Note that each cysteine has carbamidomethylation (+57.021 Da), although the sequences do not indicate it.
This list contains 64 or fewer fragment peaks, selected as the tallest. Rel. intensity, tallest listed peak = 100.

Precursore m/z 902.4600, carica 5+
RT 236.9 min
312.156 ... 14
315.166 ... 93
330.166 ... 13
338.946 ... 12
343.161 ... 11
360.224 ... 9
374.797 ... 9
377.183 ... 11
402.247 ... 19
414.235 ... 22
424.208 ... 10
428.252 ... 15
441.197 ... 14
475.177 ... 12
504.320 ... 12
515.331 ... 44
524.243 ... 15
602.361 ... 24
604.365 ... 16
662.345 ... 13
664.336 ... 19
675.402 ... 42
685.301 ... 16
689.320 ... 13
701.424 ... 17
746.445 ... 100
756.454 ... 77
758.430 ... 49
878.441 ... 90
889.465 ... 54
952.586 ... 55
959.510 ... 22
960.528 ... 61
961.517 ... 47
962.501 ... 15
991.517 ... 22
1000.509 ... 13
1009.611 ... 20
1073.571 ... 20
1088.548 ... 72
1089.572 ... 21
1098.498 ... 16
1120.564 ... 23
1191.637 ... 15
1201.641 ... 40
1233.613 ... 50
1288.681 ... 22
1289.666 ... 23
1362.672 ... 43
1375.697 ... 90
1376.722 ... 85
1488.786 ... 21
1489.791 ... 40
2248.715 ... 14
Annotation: y3 (402.247); y4 (515.331); y5 (602.361); y6 (701.424); y8 (959.510); y9 (1088.548); y10 (1201.641); y11 (1288.681); y12 (1375.697); y13 (1488.786); SLE-H2O internal (312.156); NSL internal (315.166); SLE internal (330.166); NSLI internal (428.252)
Assignment: DHSKAEDEWKAQVARGRQEAERKNSLISSLEEEVSILNR (probable)
Mods: none | Chemical formula: C189H311N61O67 | Calculated monoisotopic mass: 4507.2804 Da | Precursor mass error: -3.7 ppm | Explained intensity: 29% | Bonds covered: 10 of 38 | Protein: Nuclear mitotic apparatus protein 1 (NUMA1, Q14980) | Location: 1201-1239 | Organism: Homo sapiens | Stretches of unproven order: D1-L26, L37-R39

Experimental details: The sample originates from Homo sapiens. Conditions of this sample: material: colon mucosa biopsy (sigmoid); clinical group: ulcerative colitis (non-inflamed tissue); method: nanoLC C18, Q Exactive Plus, positive DDA, label-free. Fragmentation was done with HCD.